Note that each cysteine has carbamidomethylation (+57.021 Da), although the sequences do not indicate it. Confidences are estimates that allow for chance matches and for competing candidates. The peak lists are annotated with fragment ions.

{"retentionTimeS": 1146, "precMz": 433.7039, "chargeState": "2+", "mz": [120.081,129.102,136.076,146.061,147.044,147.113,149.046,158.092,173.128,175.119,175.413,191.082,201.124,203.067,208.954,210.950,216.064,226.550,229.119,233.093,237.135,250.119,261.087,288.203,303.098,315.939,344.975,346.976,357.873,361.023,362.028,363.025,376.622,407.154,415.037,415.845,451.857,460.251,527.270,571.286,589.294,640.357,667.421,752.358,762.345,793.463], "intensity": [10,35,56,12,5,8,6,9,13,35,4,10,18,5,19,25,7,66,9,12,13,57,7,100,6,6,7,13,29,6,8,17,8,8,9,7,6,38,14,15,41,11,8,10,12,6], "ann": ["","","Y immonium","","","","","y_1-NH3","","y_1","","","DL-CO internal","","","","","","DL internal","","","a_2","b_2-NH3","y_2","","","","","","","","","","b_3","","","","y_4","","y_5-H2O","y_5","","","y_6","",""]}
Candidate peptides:
- NYEGDLR 99%
Mods: none; Chemical formula: C36H55N11O14; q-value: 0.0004; Protein match: Importin N-terminal domain-containing protein (FOMPIDRAFT_154393, S8FSV2); Protein positions: 271-277; Residues the ladder does not order: G4-D5

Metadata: Taxonomy: Fomitopsis pinicola. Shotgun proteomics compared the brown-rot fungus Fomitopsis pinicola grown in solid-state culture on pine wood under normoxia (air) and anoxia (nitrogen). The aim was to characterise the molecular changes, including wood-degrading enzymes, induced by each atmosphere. Proteolysis was carried out with trypsin. Acquisition instrument: Orbitrap Exploris 480.